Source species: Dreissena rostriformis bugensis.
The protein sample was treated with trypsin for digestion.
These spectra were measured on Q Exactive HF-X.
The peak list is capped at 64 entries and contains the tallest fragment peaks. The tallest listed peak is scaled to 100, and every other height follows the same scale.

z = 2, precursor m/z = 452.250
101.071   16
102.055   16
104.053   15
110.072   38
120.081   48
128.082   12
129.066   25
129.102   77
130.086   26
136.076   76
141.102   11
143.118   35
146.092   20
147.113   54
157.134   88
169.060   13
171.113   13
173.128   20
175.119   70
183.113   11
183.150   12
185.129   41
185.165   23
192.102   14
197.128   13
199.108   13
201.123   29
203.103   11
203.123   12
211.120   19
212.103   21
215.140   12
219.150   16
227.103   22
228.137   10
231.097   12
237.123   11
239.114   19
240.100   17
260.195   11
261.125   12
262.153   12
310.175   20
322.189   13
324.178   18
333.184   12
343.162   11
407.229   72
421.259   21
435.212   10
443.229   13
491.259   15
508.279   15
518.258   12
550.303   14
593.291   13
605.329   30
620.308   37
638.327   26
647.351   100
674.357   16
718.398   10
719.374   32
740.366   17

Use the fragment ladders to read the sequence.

The 2+ precursor ion, m/z 452.250, has neutral mass 902.485 Da.

y ladder, read from the C-terminal end, beginning with water plus a proton (19.018):
y1 147.113: +128.095 = K
y2 310.175: +163.062 = Y
y3 407.229: +97.054 = P
y4 508.279: +101.050 = T
y5 605.329: +97.050 = P
y6 719.374: +114.045 = N
MH+ exceeds the last y ion by 184.12, corresponding to a gap, perhaps A + L/I

What the steps support is (184.12 Da)NPTPYK; they leave the rest open.

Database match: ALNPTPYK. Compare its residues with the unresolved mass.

The gap of 184.12 is AL, calculated 184.121.
Its calculated mass is 902.486 Da, and the precursor gives 902.485.

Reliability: 99%
Fragment annotation:
  157.134 a_2
  129.102 y_1-18
  136.076 immonium Y
  407.229 y_3
  147.113 y_1
  185.129 b_2
  719.374 y_6
  605.329 y_5
  130.086 y_1-17
  310.175 y_2
  740.366 b_7-17
  508.279 y_4